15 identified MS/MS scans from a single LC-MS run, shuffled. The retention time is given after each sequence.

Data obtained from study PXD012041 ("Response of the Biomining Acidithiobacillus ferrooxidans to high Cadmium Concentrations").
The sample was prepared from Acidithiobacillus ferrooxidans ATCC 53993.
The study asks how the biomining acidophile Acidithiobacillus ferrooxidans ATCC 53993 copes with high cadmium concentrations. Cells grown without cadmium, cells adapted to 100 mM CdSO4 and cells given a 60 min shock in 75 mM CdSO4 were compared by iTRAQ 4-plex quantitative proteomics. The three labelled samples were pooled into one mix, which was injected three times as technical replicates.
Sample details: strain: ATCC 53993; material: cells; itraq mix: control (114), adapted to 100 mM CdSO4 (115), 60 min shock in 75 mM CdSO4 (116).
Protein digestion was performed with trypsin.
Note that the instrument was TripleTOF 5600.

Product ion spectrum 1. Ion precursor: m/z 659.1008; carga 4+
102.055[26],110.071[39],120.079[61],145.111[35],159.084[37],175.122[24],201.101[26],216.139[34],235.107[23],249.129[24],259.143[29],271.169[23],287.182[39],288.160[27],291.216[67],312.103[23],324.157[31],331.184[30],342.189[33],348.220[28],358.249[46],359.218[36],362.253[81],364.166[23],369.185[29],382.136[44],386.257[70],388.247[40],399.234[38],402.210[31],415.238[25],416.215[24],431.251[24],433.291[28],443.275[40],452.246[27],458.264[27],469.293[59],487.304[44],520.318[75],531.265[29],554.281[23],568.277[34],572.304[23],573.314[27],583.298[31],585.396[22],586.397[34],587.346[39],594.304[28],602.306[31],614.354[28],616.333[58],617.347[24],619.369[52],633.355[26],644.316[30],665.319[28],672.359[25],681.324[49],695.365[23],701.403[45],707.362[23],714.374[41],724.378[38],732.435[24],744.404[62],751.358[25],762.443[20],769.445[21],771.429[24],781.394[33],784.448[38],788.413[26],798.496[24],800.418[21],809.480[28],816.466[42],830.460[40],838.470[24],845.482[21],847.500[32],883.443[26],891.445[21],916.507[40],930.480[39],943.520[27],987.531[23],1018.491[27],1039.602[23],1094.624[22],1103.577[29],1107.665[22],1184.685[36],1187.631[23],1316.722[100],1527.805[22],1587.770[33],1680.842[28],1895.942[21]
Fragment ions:
y_1 291.216
y_2 362.253
y_3 433.291
y_4 520.318
y_7 847.500
y_12 1527.805
b_2 287.182
b_3 386.257
b_4 487.304
b_5 616.333
b_6 744.404
y_7-NH3 830.460
b_4-H2O 469.293
b_8-H2O 930.480
b_9-NH3 1018.491
internal HED 382.136
imm(E) 102.055
imm(H) 110.071
imm(F) 120.079
whole tag 145.111
Ranking:
1. (itraq4)-AAVTEQFGSAEVWHEDLVSAAK(itraq4) - confident, 99%
RT: 140.4 min

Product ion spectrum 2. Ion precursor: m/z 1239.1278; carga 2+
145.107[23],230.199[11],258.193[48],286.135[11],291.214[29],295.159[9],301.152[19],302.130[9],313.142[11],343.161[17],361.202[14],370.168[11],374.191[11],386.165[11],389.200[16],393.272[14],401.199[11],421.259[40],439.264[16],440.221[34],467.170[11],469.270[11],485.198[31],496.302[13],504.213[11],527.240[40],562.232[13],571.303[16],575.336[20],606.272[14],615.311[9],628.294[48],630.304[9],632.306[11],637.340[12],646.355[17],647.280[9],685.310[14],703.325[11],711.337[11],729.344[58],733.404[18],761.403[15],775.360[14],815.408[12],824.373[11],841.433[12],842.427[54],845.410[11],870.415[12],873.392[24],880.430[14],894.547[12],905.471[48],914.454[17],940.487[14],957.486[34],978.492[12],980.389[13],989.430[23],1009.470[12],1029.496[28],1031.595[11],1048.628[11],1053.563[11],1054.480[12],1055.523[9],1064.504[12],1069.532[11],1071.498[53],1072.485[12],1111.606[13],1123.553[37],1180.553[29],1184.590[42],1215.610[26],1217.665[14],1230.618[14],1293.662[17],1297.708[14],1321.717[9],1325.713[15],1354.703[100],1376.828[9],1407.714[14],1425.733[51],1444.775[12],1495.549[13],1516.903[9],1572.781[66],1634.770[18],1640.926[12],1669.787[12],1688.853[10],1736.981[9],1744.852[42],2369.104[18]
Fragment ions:
y_1 291.214
y_3 527.240
y_4 628.294
y_5 729.344
y_6 842.427
y_8 1071.498
y_9 1184.590
y_11 1354.703
y_12 1425.733
y_13 1572.781
y_15 1744.852
b_1 258.193
b_2 421.259
b_4 575.336
b_5 646.355
b_6 733.404
b_10 1123.553
b_11 1180.553
b_12 1293.662
y_5-H2O 711.337
y_8-NH3 1054.480
y_12-H2O 1407.714
y_14-H2O 1669.787
a_1 230.199
precursor-NH3 2+ 1230.618
internal LND 343.161
internal PGASGD 485.198
Ranking:
1. (itraq4)-LYPGASGDFAGLLNDLTTSC(mmts)K(itraq4) - confident, 99%
RT: 183.1 min

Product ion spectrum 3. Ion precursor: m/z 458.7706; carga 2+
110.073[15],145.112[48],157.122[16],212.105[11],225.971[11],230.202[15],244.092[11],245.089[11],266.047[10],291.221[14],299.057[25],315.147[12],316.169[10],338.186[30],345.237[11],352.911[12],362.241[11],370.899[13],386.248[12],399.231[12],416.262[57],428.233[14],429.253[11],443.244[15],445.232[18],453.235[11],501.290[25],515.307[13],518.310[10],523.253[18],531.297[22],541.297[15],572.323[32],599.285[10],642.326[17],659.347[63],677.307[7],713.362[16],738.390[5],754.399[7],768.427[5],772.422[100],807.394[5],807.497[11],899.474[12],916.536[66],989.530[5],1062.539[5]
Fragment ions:
y_4 416.262
y_5 531.297
y_6 659.347
b_2 386.248
b_4 572.323
y_4-NH3 399.231
y_6-NH3 642.326
a_1 230.202
precursor 916.536
Ranking:
1. (itraq4)-IQDAIGR - fairly confident, 95%
RT: 41.4 min

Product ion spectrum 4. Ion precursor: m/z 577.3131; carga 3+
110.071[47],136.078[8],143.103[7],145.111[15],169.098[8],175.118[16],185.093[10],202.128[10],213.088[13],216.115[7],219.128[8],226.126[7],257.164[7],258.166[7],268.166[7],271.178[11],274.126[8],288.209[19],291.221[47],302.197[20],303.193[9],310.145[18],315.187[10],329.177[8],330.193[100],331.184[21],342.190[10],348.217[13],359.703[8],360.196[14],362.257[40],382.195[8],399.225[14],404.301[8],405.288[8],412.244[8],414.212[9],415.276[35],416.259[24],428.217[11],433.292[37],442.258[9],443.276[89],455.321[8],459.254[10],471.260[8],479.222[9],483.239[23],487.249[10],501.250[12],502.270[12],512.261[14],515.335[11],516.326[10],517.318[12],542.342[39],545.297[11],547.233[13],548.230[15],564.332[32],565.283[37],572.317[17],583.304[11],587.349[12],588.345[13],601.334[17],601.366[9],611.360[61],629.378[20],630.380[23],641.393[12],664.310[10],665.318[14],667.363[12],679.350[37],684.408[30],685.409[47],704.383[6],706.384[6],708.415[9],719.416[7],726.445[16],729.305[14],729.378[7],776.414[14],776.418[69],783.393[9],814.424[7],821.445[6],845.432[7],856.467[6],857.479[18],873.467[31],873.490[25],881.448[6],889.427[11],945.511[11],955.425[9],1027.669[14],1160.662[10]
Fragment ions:
y_1 291.221
y_2 362.257
y_3 433.292
y_4 564.332
y_5 679.350
y_6 776.414
y_7 873.467
b_1 202.128
b_2 330.193
b_3 443.276
b_4 542.342
b_5 629.378
b_6 726.445
b_7 857.479
y_3-NH3 416.259
y_5-H2O 2+ 331.184
b_5-H2O 611.360
b_6-H2O 708.415
a_2 302.197
a_3 415.276
whole tag 145.111
Ranking:
1. (itraq4)-GQIVSPMPPDMAAK(itraq4) - confident, 99%
RT: 81.7 min

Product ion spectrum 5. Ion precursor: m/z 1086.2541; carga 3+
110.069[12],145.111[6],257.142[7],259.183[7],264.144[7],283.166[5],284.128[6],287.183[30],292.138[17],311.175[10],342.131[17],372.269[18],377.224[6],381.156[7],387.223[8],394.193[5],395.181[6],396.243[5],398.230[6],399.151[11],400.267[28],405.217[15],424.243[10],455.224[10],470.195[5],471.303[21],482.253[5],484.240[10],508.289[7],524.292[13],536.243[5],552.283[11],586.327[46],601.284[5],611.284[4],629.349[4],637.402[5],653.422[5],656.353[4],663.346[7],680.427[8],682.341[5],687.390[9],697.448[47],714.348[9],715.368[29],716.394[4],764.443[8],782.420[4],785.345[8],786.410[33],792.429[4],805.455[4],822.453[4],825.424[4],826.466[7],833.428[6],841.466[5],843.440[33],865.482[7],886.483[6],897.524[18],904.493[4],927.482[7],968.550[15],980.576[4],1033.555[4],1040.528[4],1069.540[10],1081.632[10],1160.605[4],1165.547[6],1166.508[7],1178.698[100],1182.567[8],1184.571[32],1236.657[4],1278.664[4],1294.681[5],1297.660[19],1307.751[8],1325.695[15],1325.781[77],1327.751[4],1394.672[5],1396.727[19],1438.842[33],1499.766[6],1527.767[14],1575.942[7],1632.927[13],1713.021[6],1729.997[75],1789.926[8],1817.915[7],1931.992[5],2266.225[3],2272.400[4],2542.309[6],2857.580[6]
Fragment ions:
y_7 697.448
y_8 826.466
y_9 897.524
y_10 968.550
y_11 1081.632
y_12 1178.698
y_13 1325.781
y_14 1438.842
y_16 1632.927
y_17 1729.997
y_17 2+ 865.482
y_25 2542.309
b_2 287.183
b_3 400.267
b_4 471.303
b_5 586.327
b_6 715.368
b_7 786.410
b_8 843.440
b_10 1069.540
b_11 1184.571
b_12 1297.660
b_13 1396.727
b_14 1527.767
b_18 1931.992
y_13-H2O 1307.751
b_8-H2O 825.424
a_3 372.269
a_14 1499.766
internal PED 342.131
internal GPED 399.151
imm(H) 110.069
whole tag 145.111
Ranking:
1. (itraq4)-AAIADEAGPEDIVMPGHIFPLAAEPGGVLVR - confident, 99%
RT: 163.1 min

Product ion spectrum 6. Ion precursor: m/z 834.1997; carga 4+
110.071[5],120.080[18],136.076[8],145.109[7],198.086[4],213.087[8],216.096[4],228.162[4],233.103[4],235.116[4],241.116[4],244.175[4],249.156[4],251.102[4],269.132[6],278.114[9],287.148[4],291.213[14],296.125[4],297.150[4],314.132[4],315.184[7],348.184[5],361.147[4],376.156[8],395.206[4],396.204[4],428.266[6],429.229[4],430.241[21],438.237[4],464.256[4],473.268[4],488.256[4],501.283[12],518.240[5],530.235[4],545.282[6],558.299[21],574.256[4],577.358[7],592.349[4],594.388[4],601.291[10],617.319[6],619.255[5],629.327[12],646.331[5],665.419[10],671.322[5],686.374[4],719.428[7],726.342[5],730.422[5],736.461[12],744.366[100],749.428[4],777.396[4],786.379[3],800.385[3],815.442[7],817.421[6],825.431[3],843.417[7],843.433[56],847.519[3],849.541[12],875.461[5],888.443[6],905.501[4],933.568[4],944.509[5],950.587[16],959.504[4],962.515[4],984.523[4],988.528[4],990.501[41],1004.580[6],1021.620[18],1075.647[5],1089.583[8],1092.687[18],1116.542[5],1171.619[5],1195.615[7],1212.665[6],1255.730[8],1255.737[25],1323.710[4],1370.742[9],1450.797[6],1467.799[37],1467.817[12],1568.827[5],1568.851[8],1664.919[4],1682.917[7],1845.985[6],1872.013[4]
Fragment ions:
y_1 291.213
y_3 594.388
y_4 665.419
y_5 736.461
y_6 849.541
y_7 950.587
y_8 1021.620
y_10 1255.730
y_11 1370.742
y_12 1467.799
y_13 1568.851
y_14 1682.917
y_15 1845.985
b_1 244.175
b_3 430.241
b_4 501.283
b_5 558.299
b_6 629.327
b_7 744.366
b_8 843.433
b_9 990.501
b_10 1089.583
y_3-NH3 577.358
y_5-NH3 719.428
y_7-NH3 933.568
y_9-NH3 1075.647
y_12-NH3 1450.797
y_14-H2O 1664.919
b_7-H2O 726.342
b_8-H2O 825.431
a_8 815.442
internal NT-H2O 198.086
internal PD 213.087
internal NT 216.096
internal YN 278.114
internal TPD-H2O 296.125
internal TPD 314.132
imm(F) 120.080
imm(Y) 136.076
whole tag 145.109
Ranking:
1. (itraq4)-VADAGADVFVAGSAIYNTPDYAATIAAFRK(itraq4) - confident, 99%
RT: 153.7 min

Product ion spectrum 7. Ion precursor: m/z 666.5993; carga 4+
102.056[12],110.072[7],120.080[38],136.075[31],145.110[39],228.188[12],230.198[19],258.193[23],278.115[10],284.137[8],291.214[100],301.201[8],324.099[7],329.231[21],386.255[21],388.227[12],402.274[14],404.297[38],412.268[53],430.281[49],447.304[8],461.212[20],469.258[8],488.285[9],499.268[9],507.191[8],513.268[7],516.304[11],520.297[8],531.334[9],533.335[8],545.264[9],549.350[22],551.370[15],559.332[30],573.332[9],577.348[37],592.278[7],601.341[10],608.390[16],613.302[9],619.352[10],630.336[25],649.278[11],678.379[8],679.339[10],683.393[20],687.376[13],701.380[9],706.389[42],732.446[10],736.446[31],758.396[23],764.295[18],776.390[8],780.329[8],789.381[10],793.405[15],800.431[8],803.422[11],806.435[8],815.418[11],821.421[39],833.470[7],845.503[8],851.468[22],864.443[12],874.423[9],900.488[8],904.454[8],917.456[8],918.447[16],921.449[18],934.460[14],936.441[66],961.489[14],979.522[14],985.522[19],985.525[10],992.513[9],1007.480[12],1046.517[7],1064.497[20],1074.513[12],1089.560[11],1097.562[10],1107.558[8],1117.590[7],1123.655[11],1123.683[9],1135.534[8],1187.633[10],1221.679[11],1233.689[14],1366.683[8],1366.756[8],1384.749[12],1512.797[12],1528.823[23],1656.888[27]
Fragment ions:
y_1 291.214
y_2 404.297
y_3 551.370
y_4 608.390
y_6 736.446
y_7 851.468
y_8 1123.683
y_10 2+ 683.393
y_11 1528.823
y_12 2+ 800.431
y_13 1656.888
b_1 258.193
b_2 329.231
b_3 430.281
b_4 577.348
b_5 706.389
b_6 821.421
b_7 936.441
b_8 1007.480
b_9 1064.497
b_10 1135.534
y_7-H2O 833.470
b_3-H2O 412.268
b_4-H2O 559.332
b_7-H2O 918.447
a_1 230.198
a_4 549.350
internal YN 278.115
internal NQK(itraq4)D 630.336
imm(E) 102.056
imm(F) 120.080
imm(Y) 136.075
whole tag 145.110
Ranking:
1. (itraq4)-IATFEDDAGAYNQK(itraq4)DAGGFIK(itraq4) - confident, 99%
RT: 97.7 min

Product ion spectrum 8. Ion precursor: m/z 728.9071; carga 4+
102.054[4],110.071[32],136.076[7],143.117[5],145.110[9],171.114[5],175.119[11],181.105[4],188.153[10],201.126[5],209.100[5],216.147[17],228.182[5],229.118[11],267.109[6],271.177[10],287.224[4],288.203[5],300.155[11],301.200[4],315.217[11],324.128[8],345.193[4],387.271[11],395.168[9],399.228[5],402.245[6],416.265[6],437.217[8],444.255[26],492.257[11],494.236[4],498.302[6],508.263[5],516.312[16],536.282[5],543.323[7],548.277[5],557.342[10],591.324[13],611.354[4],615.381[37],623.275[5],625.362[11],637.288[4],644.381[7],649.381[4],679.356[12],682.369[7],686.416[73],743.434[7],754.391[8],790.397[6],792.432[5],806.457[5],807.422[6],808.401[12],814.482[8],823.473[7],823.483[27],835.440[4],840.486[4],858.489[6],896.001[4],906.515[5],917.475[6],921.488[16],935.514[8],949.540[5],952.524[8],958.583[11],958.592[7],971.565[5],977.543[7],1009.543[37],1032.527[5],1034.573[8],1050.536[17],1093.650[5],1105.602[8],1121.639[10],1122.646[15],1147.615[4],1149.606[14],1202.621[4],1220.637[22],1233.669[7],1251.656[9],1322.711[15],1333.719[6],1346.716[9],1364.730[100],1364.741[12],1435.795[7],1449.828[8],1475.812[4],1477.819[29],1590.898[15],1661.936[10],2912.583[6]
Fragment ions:
y_1 175.119
y_2 288.203
y_3 387.271
y_4 516.312
y_5 615.381
y_6 686.416
y_7 823.483
y_8 952.524
y_9 1009.543
y_10 1122.646
y_11 1251.656
y_12 1322.711
y_13 1435.795
b_1 216.147
b_2 315.217
b_3 444.255
b_4 557.342
b_6 958.583
b_7 1121.639
b_8 2+ 625.362
b_9 1364.730
b_10 1477.819
b_11 1590.898
b_12 1661.936
b_13 2+ 896.001
b_18 2+ 1149.606
y_2-NH3 271.177
y_4-H2O 498.302
y_7-NH3 806.457
y_10-NH3 1105.602
y_11-H2O 1233.669
b_9-H2O 1346.716
a_1 188.153
a_2 287.224
a_3 416.265
a_7 1093.650
a_10 1449.828
precursor 2912.583
internal LG-CO 143.117
internal LG 171.114
internal VE 229.118
internal EH 267.109
internal ELG 300.155
internal GEH 324.128
internal GEHA 395.168
internal EK(itraq4) 402.245
internal LGEH 437.217
internal K(itraq4)YQD 679.356
imm(E) 102.054
imm(H) 110.071
imm(Y) 136.076
whole tag 145.110
Ranking:
1. (itraq4)-AVELEK(itraq4)YQDILAELGEHAVEVLR - confident, 99%
RT: 185.3 min

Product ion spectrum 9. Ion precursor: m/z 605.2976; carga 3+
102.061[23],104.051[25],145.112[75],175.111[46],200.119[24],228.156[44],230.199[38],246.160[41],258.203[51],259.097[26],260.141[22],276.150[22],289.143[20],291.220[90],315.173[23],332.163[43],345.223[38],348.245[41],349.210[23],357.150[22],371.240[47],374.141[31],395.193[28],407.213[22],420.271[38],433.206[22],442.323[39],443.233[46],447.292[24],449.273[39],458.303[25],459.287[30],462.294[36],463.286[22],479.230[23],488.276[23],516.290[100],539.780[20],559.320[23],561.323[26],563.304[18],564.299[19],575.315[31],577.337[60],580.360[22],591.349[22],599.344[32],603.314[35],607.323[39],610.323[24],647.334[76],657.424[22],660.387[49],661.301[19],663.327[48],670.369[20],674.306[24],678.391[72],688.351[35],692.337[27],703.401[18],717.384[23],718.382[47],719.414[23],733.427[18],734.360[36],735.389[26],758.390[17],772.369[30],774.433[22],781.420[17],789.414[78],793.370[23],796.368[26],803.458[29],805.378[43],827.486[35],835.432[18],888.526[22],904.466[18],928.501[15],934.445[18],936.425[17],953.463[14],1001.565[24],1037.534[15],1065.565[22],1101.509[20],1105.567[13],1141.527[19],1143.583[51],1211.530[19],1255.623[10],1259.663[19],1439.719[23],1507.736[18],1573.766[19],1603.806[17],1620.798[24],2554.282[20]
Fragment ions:
y_1 291.220
y_5 577.337
y_6 678.391
b_1 246.160
b_2 345.223
b_4 516.290
b_5 663.327
b_6 734.360
b_8 936.425
y_6-H2O 660.387
b_6-CH4SO 670.369
imm(M) 104.051
Ranking:
1. (itraq4)-TVGNM(ox)AAMEATGATGK(itraq4) - fairly confident, 90%
2. (itraq4)-TVGNMAAM(ox)EATGATGK(itraq4) - doubtful, 10%
Same sequence; the site is what is uncertain.
RT: 65.5 min

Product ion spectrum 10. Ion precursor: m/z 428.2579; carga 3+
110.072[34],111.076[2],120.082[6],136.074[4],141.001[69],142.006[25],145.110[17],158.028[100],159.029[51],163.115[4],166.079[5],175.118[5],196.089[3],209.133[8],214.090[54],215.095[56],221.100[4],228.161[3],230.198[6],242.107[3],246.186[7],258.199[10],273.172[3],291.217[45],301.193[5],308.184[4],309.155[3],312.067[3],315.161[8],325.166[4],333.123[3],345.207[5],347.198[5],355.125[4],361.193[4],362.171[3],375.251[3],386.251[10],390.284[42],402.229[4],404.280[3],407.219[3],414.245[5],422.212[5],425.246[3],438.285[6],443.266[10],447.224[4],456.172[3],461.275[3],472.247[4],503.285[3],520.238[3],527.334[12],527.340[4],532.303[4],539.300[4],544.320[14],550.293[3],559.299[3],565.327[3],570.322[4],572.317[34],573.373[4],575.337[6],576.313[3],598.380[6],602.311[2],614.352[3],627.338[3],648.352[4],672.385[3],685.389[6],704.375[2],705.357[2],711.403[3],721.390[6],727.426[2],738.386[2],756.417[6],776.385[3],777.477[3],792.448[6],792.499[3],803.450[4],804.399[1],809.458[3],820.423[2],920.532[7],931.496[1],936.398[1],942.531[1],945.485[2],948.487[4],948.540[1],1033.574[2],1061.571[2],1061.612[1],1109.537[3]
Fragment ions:
y_1 291.217
y_2 390.284
y_3 527.340
y_4 598.380
b_2 386.251
b_3 443.266
b_4 572.317
b_5 685.389
a_1 230.198
a_4 544.320
imm(H) 110.072
whole tag 145.110
imm(H) isotope 111.076
Ranking:
1. (itraq4)-LQGEIAHVK(itraq4) - confident, 99%
RT: 54.1 min

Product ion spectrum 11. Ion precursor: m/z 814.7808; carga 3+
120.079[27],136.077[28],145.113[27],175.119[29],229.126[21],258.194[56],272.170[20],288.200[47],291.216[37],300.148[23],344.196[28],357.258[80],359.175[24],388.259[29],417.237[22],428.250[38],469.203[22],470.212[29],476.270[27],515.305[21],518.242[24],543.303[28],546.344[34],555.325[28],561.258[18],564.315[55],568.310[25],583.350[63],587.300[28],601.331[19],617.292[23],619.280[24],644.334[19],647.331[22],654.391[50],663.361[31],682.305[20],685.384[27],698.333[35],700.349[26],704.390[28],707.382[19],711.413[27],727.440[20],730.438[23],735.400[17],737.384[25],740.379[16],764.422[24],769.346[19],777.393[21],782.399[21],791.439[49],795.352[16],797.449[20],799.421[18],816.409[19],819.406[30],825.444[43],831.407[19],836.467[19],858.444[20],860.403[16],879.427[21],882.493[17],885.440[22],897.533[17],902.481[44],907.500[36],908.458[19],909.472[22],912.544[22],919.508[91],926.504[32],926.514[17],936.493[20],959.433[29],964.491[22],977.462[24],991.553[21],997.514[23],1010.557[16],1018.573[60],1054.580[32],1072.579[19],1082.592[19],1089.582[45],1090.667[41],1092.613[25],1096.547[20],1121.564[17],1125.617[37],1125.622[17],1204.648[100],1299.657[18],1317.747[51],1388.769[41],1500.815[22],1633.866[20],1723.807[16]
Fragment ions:
y_1 175.119
y_2 288.200
y_4 564.315
y_6 791.439
y_7 919.508
y_8 1018.573
y_10 1204.648
y_12 1388.769
b_1 258.194
b_2 357.258
b_4 583.350
b_5 654.391
b_6 711.413
b_7 825.444
b_8 926.504
b_9 1054.580
b_10 1125.617
y_7-NH3 902.481
y_9-NH3 1072.579
b_8-NH3 909.472
b_15-H2O 1633.866
internal PEAGN 469.203
imm(F) 120.079
Ranking:
1. (itraq4)-IVPEAGNTQALDAVQQVFEIR - confident, 99%
RT: 160.4 min

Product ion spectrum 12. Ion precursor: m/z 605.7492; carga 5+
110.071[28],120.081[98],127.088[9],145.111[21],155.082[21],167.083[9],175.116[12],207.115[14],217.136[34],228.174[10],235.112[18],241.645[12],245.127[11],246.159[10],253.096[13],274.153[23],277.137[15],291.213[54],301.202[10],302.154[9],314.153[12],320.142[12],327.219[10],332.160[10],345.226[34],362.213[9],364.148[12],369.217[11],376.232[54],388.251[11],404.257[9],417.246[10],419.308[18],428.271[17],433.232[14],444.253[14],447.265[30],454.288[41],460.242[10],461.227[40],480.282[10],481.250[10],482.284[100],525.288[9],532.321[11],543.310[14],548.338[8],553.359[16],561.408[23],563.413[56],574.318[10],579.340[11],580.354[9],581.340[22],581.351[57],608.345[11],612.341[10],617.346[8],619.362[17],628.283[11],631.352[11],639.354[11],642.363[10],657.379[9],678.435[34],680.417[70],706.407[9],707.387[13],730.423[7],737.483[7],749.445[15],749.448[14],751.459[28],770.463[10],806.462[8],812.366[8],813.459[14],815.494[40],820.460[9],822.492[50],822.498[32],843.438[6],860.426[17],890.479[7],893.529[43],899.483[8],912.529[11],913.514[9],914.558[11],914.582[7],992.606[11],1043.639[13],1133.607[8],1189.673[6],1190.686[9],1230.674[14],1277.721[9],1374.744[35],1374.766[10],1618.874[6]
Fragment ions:
y_1 291.213
y_2 563.413
y_3 678.435
y_4 815.494
y_5 914.558
y_7 1190.686
y_8 1277.721
y_8 2+ 639.354
y_9 1374.766
y_11 1618.874
b_1 246.159
b_2 345.226
b_3 482.284
b_3 2+ 241.645
b_4 581.351
b_5 680.417
b_6 751.459
b_6 2+ 376.232
b_7 822.498
b_8 893.529
b_8 2+ 447.265
b_9 992.606
b_2-H2O 327.219
a_3 454.288
a_4 553.359
internal PG 155.082
internal FP 245.127
internal FPS 332.160
internal SFE 364.148
internal HDK(itraq4) 525.288
imm(H) 110.071
imm(F) 120.081
Ranking:
1. (itraq4)-TVHVVAAAVLPGFPFPSFEVHDK(itraq4)K(itraq4) - confident, 99%
RT: 137.1 min

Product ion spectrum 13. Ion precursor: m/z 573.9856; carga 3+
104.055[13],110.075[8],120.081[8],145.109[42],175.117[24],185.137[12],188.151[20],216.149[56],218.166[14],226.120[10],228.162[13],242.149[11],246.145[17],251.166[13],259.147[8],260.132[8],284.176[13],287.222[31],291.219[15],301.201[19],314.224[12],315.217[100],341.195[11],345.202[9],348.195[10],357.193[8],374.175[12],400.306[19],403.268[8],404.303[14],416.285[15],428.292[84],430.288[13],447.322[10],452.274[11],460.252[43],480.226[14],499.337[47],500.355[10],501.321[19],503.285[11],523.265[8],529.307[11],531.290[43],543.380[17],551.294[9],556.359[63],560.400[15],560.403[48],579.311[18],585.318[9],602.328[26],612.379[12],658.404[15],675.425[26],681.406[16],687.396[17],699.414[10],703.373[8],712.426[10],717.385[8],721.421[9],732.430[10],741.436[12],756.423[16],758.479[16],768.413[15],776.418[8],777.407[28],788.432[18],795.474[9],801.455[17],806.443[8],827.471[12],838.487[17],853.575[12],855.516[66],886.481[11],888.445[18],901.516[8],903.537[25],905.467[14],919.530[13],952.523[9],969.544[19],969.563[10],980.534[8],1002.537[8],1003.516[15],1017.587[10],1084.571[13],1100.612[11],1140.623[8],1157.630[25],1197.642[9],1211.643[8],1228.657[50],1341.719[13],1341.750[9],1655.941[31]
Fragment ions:
y_1 175.117
y_2 447.322
y_3 560.400
y_4 675.425
y_6 919.530
y_6 2+ 460.252
y_11 2+ 703.373
b_1 216.149
b_2 315.217
b_3 428.292
b_4 499.337
b_5 556.359
b_6 687.396
b_7 801.455
y_2-NH3 430.288
y_3-NH3 543.380
y_4-NH3 658.404
y_6-CH4SO 855.516
y_6-H2O 901.516
y_7-CH4SO 969.563
y_9-CH4SO 1157.630
y_10-CH4SO 1228.657
y_11-CH4SO 1341.750
a_1 188.151
a_2 287.222
a_3 400.306
internal IAG 242.149
imm(M) 104.055
whole tag 145.109
Ranking:
1. (itraq4)-AVIAGMNPM(ox)DLK(itraq4)R - confident, 99%
RT: 77.8 min

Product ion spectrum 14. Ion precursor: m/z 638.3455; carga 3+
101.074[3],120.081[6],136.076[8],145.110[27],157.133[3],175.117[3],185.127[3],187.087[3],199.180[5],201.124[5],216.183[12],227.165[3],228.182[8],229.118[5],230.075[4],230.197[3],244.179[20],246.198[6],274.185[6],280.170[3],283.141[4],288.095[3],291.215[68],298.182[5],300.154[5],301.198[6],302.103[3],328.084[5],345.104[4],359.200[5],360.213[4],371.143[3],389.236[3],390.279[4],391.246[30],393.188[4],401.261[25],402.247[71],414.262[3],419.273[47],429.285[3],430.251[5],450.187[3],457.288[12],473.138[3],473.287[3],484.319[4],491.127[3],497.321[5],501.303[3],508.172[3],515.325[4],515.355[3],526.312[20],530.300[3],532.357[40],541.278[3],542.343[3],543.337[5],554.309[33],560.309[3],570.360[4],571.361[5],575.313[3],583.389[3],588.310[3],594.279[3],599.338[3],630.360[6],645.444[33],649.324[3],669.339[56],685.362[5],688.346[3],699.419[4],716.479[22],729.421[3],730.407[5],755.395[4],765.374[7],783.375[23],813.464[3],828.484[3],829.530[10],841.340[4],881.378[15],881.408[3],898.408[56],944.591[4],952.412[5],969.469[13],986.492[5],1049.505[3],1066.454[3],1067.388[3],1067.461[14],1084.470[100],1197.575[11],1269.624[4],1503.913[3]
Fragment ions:
y_1 291.215
y_2 419.273
y_3 532.357
y_4 645.444
y_5 716.479
y_7 944.591
b_1 244.179
b_2 391.246
b_3 554.309
b_4 669.339
b_5 783.375
b_6 898.408
b_8 1084.470
y_2-H2O 401.261
y_2-NH3 402.247
b_5-H2O 765.374
b_6-NH3 881.378
b_7-NH3 952.412
b_8-H2O 1066.454
a_1 216.183
a_3 526.312
internal LA-CO 157.133
internal LA 185.127
internal DL-CO 201.124
internal DL 229.118
internal ADL 300.154
internal DND 345.104
imm(F) 120.081
imm(Y) 136.076
whole tag 145.110
Ranking:
1. (itraq4)-VFYDNDADLALIQK(itraq4) - confident, 99%
RT: 115.6 min

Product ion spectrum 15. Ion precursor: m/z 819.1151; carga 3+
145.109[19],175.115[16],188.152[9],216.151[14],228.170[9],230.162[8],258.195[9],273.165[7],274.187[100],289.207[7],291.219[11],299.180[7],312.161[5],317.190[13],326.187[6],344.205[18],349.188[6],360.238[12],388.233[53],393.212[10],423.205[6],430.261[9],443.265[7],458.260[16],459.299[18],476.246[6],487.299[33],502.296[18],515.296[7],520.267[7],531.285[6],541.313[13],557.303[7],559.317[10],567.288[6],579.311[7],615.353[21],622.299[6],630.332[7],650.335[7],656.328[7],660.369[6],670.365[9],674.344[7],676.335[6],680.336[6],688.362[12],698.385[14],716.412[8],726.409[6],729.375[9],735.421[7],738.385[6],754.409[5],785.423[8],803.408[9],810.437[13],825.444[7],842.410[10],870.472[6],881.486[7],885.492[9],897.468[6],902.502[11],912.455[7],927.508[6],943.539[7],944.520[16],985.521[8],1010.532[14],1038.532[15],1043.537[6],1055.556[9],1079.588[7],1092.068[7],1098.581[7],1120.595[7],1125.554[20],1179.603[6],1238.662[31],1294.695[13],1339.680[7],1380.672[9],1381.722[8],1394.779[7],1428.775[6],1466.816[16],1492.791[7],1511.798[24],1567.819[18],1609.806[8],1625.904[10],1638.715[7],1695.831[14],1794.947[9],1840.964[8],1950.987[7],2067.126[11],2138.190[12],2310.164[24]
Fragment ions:
y_2 274.187
y_4 502.296
y_6 674.344
y_14 1511.798
y_16 2+ 870.472
y_17 1840.964
y_21 2+ 1120.595
b_1 216.151
b_2 317.190
b_3 388.233
b_4 487.299
b_5 615.353
b_6 716.412
b_8 944.520
b_19 2067.126
y_6-H2O 656.328
y_12-NH3 1294.695
y_13-NH3 1381.722
y_15-NH3 1609.806
y_18-H2O 1950.987
b_2-H2O 299.180
b_6-H2O 698.385
b_8-NH3 927.508
a_1 188.152
a_3 360.238
whole tag 145.109
Ranking:
1. (itraq4)-ATAVQTLDISPVGRVEGDLDVR - confident, 99%
RT: 118.2 min